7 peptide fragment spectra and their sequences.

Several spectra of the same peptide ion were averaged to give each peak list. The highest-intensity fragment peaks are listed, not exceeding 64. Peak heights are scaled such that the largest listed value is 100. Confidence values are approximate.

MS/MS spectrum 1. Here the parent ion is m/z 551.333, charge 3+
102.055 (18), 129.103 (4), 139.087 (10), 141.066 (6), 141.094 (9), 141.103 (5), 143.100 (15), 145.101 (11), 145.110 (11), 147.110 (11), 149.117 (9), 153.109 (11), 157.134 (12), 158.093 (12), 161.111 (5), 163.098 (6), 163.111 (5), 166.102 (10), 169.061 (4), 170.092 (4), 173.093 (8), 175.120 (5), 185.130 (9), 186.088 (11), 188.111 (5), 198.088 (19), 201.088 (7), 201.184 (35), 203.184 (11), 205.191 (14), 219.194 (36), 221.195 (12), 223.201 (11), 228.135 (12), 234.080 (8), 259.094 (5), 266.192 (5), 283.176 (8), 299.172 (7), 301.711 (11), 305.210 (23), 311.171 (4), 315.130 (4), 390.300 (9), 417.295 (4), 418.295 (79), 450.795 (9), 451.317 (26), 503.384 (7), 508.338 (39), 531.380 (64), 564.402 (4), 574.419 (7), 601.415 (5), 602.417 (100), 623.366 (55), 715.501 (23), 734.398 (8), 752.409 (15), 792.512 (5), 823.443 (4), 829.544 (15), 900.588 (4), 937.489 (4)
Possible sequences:
* [iTRAQ8plex]-LIAINAEN[Deamidated]GK[iTRAQ8plex] 0.99
Mods: an iTRAQ 8-plex tag on the N-terminus, deamidation on N8 and an iTRAQ 8-plex tag on K10
Share of listed intensity explained: 62%
Explained peaks: imm. E (102.055), IA-CO internal (157.134), NA-CO internal (158.093), AE-CO internal (173.093), IA internal (185.130), NA internal (186.088), AE internal (201.088), IN internal (228.135), AIN internal (299.172), whole tag (305.210), NAE internal (315.130), a1 (390.300), b1 (418.295), y1 (451.317), a2 (503.384), y2 (508.338), b2 (531.380), a3 (574.419), b3 (602.417), y3 (623.366), b4 (715.501), y4-H2O (734.398), y4 (752.409), y5 (823.443), b5 (829.544), b6 (900.588), y6 (937.489)

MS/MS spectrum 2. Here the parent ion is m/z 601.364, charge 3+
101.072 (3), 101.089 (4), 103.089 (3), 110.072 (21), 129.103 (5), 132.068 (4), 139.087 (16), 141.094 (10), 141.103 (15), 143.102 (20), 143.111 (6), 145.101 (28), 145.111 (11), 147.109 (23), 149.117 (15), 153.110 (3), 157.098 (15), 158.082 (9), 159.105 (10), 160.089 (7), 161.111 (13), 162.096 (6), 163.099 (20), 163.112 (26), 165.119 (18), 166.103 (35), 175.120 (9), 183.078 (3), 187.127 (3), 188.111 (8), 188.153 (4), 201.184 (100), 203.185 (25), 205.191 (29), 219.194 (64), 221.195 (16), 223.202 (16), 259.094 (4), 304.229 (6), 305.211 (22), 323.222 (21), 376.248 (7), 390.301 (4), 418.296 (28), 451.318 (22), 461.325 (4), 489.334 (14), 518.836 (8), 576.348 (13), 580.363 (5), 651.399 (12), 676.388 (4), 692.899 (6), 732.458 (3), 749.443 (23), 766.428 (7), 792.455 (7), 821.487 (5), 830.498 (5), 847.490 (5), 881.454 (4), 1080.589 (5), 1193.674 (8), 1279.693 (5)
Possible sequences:
* [iTRAQ8plex]-LAK[iTRAQ8plex]DDAEK[iTRAQ8plex] 0.90
Mods: an iTRAQ 8-plex tag on the N-terminus, an iTRAQ 8-plex tag on K3 and an iTRAQ 8-plex tag on K8
Share of listed intensity explained: 17%
Explained peaks: whole tag (305.211), a1 (390.301), b1 (418.296), y1 (451.318), b3^2 (461.325), b2 (489.334), b4^2 (518.836), b5^2 (576.348), y2 (580.363), y3 (651.399), b7^2 (676.388), y7^2 (692.899), y4 (766.428), y5 (881.454)

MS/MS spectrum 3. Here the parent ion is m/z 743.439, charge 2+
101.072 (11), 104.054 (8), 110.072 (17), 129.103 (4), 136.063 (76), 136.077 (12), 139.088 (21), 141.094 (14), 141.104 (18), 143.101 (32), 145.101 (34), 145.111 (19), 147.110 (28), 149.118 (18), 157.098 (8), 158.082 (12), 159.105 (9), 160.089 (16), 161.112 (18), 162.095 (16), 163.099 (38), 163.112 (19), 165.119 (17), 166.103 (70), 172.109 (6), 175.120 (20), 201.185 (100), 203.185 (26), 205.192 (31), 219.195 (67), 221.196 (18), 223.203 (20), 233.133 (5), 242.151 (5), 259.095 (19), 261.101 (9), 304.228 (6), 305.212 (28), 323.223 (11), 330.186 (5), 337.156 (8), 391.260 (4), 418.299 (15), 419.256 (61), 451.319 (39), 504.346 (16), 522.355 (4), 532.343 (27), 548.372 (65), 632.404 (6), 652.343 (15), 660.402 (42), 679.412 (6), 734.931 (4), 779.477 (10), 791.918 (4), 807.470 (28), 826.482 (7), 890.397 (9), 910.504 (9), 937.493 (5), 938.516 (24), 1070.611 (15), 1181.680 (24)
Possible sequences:
* [iTRAQ8plex]-NLQFMPK[iTRAQ8plex] 0.99
Mods: an iTRAQ 8-plex tag on the N-terminus and an iTRAQ 8-plex tag on K7
Share of listed intensity explained: 29%
Explained peaks: imm. Q (101.072), imm. M (104.054), whole tag (305.212), a1 (391.260), b1 (419.256), y1 (451.319), a2 (504.346), b2 (532.343), y2 (548.372), a3 (632.404), b3 (660.402), y3 (679.412), precursor-NH3^2 (734.931), a4 (779.477), b4 (807.470), y4 (826.482), a5 (910.504), b5 (938.516)

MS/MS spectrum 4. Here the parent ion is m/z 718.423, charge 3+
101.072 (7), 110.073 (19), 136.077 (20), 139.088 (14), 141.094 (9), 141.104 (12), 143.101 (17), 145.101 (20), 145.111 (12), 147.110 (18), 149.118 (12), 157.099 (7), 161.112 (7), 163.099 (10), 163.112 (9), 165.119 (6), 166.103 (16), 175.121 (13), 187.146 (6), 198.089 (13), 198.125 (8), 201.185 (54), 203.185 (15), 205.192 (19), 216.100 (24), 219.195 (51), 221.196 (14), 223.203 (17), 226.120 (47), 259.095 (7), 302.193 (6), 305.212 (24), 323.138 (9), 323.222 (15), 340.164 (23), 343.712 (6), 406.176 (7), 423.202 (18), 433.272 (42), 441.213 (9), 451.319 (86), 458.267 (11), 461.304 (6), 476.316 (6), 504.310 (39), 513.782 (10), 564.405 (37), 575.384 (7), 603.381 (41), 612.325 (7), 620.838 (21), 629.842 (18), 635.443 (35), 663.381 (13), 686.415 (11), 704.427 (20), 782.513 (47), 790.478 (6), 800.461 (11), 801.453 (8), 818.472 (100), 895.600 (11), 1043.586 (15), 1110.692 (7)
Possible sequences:
* [iTRAQ8plex]-QAVTNPQNTLFAIK[iTRAQ8plex] 0.99
Mods: an iTRAQ 8-plex tag on the N-terminus and an iTRAQ 8-plex tag on K14
Share of listed intensity explained: 55%
Explained peaks: imm. Q (101.072), TN-H2O internal (198.089), PQ-CO internal (198.125), TN internal (216.100), PQ internal (226.120), whole tag (305.212), NPQ internal (340.164), b1 (433.272), TNPQ internal (441.213), y1 (451.319), a2 (476.316), b2 (504.310), y2 (564.405), a3 (575.384), b3 (603.381), y3 (635.443), b4-H2O (686.415), b4 (704.427), y4 (782.513), a5 (790.478), b5-H2O (800.461), b5-NH3 (801.453), b5 (818.472), y5 (895.600), b7 (1043.586), y7 (1110.692)

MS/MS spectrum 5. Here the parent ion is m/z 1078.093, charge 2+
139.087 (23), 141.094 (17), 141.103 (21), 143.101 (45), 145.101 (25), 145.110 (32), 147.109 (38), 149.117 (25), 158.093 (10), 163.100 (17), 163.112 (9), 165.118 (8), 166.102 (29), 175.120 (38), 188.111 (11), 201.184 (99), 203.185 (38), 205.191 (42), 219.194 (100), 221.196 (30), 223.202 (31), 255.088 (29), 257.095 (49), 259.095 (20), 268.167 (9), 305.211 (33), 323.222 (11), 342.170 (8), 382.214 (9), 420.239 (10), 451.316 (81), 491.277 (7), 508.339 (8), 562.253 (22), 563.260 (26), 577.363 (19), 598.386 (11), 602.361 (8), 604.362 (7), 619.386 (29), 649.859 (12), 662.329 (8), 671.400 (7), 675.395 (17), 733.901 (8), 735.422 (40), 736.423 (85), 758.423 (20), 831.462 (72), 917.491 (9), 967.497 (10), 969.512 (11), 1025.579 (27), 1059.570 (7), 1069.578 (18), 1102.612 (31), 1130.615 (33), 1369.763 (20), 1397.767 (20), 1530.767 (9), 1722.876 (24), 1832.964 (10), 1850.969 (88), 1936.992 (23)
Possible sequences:
* [iTRAQ8plex]-TGRPDEGIPAVC[Carbamidomethyl]FK[iTRAQ8plex] 0.99
Mods: an iTRAQ 8-plex tag on the N-terminus, carbamidomethylation on C12 and an iTRAQ 8-plex tag on K14
Share of listed intensity explained: 25%
Explained peaks: whole tag (305.211), y1 (451.316), y2 (598.386), b3-NH3 (602.361), b3 (619.386), b10^2 (649.859), y3 (758.423), b5 (831.462), y6 (1025.579), precursor-NH3^2 (1069.578), a8 (1102.612), b8 (1130.615), a11 (1369.763), b11 (1397.767)

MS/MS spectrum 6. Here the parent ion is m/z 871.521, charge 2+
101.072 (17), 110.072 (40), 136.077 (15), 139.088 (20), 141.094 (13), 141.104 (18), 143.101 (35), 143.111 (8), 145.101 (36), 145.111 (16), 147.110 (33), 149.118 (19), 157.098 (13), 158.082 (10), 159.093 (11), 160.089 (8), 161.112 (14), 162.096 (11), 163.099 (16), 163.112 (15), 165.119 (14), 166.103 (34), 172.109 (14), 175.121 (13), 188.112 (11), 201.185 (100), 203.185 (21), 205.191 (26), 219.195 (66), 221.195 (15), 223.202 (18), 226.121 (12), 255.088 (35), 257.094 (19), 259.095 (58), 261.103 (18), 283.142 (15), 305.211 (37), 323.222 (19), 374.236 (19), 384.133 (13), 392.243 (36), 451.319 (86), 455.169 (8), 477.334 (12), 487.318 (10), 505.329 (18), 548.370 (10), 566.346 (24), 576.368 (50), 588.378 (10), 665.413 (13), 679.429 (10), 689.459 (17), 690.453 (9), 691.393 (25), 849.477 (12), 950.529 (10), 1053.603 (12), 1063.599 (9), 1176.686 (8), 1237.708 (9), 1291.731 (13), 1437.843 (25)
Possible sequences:
* [iTRAQ8plex]-SLAIC[Carbamidomethyl]TLLDK[iTRAQ8plex] 0.99
Mods: an iTRAQ 8-plex tag on the N-terminus, carbamidomethylation on C5 and an iTRAQ 8-plex tag on K10
Share of listed intensity explained: 28%
Explained peaks: whole tag (305.211), b1 (392.243), y1 (451.319), a2 (477.334), b2-H2O (487.318), b2 (505.329), a3 (548.370), y2 (566.346), b3 (576.368), y3 (679.429), b4 (689.459), b4+i (690.453), b5 (849.477), b6 (950.529), y6 (1053.603), b7 (1063.599), b8 (1176.686), y8 (1237.708), b9 (1291.731)

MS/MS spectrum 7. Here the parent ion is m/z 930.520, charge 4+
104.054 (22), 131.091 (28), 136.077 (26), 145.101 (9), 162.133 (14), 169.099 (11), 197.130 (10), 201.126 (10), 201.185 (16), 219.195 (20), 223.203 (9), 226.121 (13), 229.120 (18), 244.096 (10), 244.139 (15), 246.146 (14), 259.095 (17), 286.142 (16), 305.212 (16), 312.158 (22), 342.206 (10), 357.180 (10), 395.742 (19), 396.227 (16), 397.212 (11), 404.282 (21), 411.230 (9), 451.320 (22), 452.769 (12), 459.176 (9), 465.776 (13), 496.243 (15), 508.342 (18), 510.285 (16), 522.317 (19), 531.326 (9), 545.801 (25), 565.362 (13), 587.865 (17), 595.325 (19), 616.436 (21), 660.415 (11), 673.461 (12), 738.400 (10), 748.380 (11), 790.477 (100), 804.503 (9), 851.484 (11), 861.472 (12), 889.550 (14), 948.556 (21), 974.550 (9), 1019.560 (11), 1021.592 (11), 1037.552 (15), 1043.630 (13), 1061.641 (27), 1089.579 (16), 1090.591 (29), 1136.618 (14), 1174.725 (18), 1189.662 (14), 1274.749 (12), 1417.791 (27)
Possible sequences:
* [iTRAQ8plex]-VLVGMGSILLDGAIVEDDVMIGAGSLVPQNK[iTRAQ8plex] 0.90
Mods: an iTRAQ 8-plex tag on the N-terminus and an iTRAQ 8-plex tag on K31
Share of listed intensity explained: 39%
Explained peaks: imm. M (104.054), DGA internal (244.096), LDG internal (286.142), whole tag (305.212), LLD internal (342.206), LDGA internal (357.180), y4^2 (395.742), b1 (404.282), y1 (451.320), VEDD internal (459.176), y2 (565.362), b3 (616.436), b4 (673.461), y4 (790.477), b5 (804.503), y5 (889.550), b7 (948.556), b8-H2O (1043.630), b8 (1061.641), b9 (1174.725), y10 (1274.749)

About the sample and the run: The analysed material came from Escherichia coli. Spectra were acquired by HCD fragmentation.